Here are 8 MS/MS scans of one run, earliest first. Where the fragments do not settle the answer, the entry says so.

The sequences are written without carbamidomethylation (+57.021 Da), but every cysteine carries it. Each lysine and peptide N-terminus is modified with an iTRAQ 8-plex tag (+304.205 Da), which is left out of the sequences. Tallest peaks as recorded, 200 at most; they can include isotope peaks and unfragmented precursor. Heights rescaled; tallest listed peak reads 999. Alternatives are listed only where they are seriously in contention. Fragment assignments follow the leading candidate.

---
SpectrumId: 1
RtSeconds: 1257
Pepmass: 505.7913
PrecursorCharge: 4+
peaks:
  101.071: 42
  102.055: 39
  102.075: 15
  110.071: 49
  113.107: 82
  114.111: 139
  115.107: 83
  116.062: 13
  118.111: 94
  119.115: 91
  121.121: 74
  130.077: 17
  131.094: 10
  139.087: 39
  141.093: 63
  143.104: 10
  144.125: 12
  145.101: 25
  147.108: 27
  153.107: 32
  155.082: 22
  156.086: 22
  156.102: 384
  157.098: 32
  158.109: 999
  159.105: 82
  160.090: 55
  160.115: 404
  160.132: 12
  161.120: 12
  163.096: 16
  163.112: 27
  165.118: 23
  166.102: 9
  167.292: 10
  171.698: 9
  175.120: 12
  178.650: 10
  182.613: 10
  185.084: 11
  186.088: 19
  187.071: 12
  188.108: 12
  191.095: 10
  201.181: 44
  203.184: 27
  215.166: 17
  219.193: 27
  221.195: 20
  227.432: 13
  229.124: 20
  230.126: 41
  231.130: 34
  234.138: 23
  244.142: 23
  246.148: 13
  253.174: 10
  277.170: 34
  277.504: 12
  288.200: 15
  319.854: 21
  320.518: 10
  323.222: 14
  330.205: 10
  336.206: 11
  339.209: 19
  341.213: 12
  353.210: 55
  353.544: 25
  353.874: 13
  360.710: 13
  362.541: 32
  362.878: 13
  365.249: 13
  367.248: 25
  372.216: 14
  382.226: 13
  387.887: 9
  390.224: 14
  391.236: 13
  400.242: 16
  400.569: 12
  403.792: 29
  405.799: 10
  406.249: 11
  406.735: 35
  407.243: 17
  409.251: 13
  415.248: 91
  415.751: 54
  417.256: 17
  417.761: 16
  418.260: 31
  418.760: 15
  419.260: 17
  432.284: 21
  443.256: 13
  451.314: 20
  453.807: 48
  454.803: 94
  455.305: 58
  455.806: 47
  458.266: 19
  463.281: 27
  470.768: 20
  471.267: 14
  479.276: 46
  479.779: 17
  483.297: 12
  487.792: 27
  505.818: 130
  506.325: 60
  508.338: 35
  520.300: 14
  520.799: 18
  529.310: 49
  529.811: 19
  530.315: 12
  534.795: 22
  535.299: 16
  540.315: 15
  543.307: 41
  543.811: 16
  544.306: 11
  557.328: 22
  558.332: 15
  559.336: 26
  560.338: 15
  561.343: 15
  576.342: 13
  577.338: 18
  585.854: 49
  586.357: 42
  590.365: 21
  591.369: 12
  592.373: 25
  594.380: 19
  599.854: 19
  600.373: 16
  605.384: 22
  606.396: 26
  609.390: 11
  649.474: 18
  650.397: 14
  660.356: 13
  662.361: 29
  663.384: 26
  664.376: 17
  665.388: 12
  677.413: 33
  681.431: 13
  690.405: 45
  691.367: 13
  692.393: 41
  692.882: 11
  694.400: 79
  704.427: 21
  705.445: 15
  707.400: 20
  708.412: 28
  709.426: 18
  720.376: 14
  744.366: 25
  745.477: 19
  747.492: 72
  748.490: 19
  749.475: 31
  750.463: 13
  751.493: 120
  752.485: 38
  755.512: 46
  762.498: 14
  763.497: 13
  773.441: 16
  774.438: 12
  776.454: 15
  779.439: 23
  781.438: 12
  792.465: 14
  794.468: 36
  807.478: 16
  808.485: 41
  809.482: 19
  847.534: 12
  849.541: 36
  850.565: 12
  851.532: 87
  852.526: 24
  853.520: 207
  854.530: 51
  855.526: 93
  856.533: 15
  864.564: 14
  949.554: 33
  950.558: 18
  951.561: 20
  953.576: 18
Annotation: no assignments
Suggested sequence: unassigned

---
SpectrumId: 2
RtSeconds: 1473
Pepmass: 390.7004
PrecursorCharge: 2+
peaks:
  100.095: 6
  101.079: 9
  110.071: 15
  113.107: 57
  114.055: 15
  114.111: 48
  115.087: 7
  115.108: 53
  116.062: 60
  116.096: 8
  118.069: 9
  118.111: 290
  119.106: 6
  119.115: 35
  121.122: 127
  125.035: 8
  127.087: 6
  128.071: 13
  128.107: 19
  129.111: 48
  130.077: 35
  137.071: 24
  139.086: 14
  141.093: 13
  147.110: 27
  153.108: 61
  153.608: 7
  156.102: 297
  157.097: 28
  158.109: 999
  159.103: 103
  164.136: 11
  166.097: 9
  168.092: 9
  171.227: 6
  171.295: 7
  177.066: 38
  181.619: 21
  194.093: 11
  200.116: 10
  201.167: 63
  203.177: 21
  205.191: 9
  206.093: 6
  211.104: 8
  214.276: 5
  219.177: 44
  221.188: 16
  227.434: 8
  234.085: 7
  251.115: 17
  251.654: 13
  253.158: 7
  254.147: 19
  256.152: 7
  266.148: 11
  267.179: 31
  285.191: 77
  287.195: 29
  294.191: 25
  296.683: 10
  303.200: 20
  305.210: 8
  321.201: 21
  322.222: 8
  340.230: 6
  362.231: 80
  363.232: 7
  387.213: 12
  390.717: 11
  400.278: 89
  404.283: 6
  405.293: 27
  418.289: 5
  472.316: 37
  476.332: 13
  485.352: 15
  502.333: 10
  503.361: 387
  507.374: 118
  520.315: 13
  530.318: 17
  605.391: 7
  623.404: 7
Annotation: no assignments
Suggested sequence: no confident match

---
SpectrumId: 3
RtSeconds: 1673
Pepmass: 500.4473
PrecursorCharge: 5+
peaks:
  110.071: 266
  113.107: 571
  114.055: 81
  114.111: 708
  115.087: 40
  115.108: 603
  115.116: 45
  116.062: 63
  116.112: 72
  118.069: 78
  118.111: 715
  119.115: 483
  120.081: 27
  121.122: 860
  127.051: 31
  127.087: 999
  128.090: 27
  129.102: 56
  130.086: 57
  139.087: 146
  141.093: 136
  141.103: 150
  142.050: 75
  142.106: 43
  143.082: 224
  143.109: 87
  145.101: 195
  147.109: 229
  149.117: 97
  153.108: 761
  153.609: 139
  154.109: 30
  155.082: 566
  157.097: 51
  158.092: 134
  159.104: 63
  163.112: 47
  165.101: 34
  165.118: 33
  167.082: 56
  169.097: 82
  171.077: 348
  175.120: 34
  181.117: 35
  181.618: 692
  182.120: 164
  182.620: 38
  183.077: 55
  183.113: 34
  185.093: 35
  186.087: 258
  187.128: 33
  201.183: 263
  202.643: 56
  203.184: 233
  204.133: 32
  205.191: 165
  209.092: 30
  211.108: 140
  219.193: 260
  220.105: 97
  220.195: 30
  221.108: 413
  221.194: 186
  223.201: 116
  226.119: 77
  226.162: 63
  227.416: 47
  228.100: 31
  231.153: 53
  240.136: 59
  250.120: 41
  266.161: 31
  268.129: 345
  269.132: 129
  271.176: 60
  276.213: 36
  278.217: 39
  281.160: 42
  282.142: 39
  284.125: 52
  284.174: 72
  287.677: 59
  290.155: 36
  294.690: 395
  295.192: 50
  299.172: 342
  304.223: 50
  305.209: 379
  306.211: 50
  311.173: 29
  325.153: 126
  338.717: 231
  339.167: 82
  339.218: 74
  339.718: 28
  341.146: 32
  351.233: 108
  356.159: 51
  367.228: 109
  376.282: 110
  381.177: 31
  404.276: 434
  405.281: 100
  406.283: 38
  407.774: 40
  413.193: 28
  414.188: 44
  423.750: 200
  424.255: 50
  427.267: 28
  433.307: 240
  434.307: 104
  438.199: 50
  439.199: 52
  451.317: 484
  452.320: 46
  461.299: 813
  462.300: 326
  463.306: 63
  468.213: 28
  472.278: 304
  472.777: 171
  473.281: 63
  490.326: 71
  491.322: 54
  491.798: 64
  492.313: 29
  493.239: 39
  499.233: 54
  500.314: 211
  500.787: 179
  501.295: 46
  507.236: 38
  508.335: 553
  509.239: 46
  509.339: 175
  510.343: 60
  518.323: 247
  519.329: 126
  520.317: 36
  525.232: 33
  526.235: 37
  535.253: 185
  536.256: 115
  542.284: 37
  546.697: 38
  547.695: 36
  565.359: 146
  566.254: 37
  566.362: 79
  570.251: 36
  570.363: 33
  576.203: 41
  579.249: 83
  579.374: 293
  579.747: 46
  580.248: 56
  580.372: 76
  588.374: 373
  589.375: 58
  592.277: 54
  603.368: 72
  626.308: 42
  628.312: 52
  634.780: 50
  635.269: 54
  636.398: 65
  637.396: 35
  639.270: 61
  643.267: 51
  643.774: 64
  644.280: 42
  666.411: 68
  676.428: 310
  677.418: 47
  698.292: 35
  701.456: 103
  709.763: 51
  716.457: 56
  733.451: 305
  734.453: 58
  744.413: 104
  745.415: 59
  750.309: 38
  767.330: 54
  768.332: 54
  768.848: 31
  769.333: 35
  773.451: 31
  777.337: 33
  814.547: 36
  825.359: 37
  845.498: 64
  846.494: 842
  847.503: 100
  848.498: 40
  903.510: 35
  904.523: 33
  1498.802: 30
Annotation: no assignments
Suggested sequence: unknown

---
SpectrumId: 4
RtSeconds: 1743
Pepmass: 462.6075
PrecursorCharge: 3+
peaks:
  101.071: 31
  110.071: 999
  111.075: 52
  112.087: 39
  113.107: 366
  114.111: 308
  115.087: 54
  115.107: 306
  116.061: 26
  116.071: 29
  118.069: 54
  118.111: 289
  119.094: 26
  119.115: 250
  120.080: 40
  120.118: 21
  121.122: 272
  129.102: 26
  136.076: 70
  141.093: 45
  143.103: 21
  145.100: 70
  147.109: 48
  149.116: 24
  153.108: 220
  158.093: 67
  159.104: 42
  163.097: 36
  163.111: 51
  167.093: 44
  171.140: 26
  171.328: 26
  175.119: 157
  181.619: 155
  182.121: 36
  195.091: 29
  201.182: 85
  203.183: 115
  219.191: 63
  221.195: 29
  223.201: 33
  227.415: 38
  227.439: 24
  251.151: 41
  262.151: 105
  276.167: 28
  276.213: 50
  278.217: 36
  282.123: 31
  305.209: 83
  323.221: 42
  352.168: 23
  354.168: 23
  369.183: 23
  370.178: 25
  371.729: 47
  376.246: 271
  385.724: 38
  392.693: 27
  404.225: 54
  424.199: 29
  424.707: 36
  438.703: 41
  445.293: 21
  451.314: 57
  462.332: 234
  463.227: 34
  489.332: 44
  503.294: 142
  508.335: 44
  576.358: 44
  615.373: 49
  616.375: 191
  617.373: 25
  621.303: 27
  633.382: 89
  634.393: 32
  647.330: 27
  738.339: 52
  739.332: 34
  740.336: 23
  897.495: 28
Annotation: 175.119 = y1 +R; 276.167 = y2 +T; 404.225 = y3 +Q; 503.294 = y4 +V; 616.375 = y5 +L; 897.495 = y8 +SGH; 376.246 = b1 +A; 489.332 = b2 +L; 576.358 = b3 +S; 633.382 = b4 +G; 385.724 = b5²⁺ +H; 158.093 = y1-NH3; 615.373 = b4-H2O; 251.151 = HL internal; 101.071 = imm Q; 110.071 = imm H; 112.087 = imm R-NH3; 305.209 = tag ion; 113.107 = reporter; 114.111 = reporter; 115.107 = reporter; 118.111 = reporter; 119.115 = reporter; 120.118 = reporter; 121.122 = reporter; 111.075 = imm H M+1; 617.373 = y5 M+1
Suggested sequence: ALSGHLVQTR
Chance of being right: 99%
Theoretical neutral mass: 1384.8094 Da; Explained intensity: 61%; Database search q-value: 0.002

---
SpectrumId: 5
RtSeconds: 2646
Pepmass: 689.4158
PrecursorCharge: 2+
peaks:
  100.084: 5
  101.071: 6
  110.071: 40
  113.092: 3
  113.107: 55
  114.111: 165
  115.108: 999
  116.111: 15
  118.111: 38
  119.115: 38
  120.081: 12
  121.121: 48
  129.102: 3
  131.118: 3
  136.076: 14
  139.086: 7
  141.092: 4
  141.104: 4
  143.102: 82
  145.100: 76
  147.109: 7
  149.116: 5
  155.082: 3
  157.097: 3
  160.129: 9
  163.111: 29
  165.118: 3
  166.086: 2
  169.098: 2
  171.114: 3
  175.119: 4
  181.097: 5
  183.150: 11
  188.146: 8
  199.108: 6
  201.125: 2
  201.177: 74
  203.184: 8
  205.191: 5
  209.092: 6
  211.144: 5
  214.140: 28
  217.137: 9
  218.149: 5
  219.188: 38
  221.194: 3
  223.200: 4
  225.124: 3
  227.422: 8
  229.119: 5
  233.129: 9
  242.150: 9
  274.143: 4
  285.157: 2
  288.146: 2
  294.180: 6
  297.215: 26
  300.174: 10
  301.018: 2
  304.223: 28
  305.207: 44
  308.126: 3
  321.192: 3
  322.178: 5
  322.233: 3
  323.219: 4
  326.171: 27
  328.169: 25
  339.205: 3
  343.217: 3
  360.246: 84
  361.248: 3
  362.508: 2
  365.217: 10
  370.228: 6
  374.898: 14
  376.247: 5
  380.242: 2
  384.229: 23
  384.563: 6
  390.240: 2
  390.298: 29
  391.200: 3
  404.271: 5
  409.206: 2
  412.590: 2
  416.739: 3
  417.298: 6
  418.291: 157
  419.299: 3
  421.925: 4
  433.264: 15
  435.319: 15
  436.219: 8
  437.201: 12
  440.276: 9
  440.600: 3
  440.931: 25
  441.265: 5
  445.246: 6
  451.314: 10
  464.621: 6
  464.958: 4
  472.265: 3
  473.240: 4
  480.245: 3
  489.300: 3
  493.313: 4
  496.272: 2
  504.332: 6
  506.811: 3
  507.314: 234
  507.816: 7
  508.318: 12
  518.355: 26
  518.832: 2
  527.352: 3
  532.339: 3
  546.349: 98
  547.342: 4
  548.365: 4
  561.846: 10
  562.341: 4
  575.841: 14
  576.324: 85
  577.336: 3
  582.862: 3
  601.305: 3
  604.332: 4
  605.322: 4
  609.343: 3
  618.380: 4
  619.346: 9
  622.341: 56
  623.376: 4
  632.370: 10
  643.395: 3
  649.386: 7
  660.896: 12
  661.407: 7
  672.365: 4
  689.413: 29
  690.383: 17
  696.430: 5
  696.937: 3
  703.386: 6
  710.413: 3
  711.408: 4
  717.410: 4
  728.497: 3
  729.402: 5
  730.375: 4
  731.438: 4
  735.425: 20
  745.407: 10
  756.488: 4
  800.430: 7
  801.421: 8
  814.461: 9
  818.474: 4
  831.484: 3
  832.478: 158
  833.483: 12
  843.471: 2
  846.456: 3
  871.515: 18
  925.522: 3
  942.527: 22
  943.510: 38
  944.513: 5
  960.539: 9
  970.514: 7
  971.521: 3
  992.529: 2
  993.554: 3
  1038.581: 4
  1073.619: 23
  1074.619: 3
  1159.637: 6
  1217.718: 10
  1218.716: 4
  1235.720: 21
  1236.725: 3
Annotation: no assignments
Suggested sequence: unassigned

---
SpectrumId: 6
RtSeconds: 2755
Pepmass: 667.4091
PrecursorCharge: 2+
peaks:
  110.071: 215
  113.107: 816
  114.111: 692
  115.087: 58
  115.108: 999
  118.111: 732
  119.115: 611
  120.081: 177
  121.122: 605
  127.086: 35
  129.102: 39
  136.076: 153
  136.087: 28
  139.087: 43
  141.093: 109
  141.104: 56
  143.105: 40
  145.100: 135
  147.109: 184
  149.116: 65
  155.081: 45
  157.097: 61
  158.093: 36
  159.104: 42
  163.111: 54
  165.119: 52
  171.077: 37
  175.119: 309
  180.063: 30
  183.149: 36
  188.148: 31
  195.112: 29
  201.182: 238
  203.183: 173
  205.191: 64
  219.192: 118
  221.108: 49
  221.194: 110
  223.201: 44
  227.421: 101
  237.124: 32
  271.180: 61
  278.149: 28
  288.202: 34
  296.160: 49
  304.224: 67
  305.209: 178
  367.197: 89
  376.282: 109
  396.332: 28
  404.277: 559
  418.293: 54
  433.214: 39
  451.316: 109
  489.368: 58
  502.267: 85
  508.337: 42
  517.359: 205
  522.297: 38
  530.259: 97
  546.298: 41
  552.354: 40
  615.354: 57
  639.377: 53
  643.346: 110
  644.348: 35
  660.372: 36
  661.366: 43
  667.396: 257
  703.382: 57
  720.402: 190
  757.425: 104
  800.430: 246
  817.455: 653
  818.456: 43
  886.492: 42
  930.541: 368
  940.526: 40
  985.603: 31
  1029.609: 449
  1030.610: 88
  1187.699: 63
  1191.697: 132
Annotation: 175.119 = y1 +R; 288.202 = y2 +L; 522.297 = y4 +AY; 720.402 = y6 +PT; 817.455 = y7 +P; 930.541 = y8 +L; 404.277 = b1 +V; 517.359 = b2 +L; 158.093 = y1-NH3; 703.382 = y6-NH3; 800.430 = y7-NH3; 376.282 = a1; 489.368 = a2; 195.112 = PP internal; 278.149 = PPT-H2O internal; 296.160 = PPT internal; 367.197 = PPTA internal; 530.259 = PPTAY internal; 643.346 = PPTAYL internal; 136.076 = imm Y; 305.209 = tag ion; 113.107 = reporter; 114.111 = reporter; 115.108 = reporter; 118.111 = reporter; 119.115 = reporter; 121.122 = reporter; 644.348 = PPTAYL internal M+1; 818.456 = y7 M+1
Suggested sequence: VLPPTAYLR
Chance of being right: 85%
Theoretical neutral mass: 1332.8072 Da; Explained intensity: 65%; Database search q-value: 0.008

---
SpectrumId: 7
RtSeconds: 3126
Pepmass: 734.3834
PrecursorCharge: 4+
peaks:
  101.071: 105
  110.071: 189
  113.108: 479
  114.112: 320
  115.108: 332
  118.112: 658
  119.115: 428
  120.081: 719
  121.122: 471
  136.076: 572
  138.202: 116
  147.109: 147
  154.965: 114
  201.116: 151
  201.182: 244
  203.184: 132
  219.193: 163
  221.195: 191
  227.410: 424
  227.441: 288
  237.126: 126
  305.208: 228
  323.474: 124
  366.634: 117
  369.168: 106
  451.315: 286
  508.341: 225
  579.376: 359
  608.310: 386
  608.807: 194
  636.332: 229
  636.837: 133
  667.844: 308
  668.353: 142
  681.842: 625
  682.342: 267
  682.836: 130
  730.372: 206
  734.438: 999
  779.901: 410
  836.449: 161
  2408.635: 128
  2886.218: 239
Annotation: no assignments
Suggested sequence: none found

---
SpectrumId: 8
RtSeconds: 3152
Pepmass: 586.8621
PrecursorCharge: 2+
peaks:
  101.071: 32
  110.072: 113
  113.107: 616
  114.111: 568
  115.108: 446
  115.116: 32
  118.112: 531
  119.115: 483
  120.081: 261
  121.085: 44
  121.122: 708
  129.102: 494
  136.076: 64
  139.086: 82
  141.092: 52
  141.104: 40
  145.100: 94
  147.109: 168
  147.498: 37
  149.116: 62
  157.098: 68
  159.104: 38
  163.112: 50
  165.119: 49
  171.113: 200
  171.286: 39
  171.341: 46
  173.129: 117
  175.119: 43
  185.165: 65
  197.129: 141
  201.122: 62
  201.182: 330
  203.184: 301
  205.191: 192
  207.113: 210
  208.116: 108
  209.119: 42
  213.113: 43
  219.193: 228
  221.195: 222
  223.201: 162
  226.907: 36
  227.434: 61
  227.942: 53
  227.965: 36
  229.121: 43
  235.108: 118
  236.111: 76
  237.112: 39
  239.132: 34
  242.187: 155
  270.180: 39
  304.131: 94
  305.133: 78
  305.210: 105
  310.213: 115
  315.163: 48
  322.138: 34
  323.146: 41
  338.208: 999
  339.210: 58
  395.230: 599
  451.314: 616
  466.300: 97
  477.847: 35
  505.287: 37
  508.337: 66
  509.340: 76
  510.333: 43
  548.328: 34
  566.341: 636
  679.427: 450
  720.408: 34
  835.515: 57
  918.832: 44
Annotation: no assignments
Suggested sequence: no peptide assigned

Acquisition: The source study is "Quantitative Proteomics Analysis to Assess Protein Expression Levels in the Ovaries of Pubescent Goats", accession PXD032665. The sample was taken from Capra hircus. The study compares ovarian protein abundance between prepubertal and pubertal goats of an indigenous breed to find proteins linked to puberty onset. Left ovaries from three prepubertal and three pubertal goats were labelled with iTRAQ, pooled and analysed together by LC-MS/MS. Experimental condition: strain: Anhui white goat; material: ovary; itraq mix: prepubertal and pubertal ovaries. The digest was prepared with trypsin. Spectra were acquired on Q Exactive HF.